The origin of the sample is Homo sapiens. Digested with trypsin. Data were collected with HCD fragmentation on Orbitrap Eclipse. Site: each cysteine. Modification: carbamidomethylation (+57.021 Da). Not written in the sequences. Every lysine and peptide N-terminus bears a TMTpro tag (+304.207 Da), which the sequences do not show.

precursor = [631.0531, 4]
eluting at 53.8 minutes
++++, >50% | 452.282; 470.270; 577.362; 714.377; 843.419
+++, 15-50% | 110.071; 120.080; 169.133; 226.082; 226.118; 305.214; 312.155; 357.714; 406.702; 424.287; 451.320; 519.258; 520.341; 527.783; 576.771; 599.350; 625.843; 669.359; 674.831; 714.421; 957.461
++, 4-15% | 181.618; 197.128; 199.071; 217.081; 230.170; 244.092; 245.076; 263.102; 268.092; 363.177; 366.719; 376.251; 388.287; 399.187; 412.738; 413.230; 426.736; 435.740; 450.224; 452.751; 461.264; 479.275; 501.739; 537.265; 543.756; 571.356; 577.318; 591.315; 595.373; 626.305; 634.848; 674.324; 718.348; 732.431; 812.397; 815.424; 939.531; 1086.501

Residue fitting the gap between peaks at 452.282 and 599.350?
It works out to 147.068, which fits phenylalanine (F) (residue mass 147.068).

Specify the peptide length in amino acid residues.
It contains 16 residues.

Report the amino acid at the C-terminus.
That is lysine (K).

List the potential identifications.
FFDENESPVDPQHGS[Phospho]K [confident]

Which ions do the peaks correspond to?
714.377 -> b3 | 452.282 -> b1 | 470.270 -> y6-H3PO4 2+ | 843.419 -> b4 | 577.362 -> y3-H3PO4 | 519.258 -> y6 2+ | 599.350 -> b2 | 625.843 -> y9-H3PO4 2+ | 357.714 -> y4-H3PO4 2+ | 957.461 -> b5 | 406.702 -> y4 2+ | 527.783 -> y7-H3PO4 2+ | 312.155 -> int PVD | 714.421 -> y4-H3PO4 | 226.082 -> int EN-H2O | 120.080 -> immonium F | 451.320 -> y1 | 674.831 -> y9 2+ | 169.133 -> int PV-CO | 305.214 -> cleaved tag | 576.771 -> y7 2+ | 424.287 -> a1 | 520.341 -> y2-H3PO4 | 226.118 -> int PQ | 110.071 -> immonium H | 669.359 -> y10-H3PO4 2+ | 939.531 -> y6-H3PO4 | 244.092 -> int EN | 815.424 -> a4 | 245.076 -> int DE | 571.356 -> a2 | 577.318 -> y8-H3PO4 2+ | 363.177 -> int PQH | 399.187 -> int SPVD | 1086.501 -> b6 | 263.102 -> int FD | 450.224 -> y9 3+ | 626.305 -> y8 2+ | 674.324 -> int PVDPQH | 197.128 -> int PV | 537.265 -> int PVDPQ | 199.071 -> int ES-H2O | 718.348 -> y10 2+ | 217.081 -> int ES | 812.397 -> y4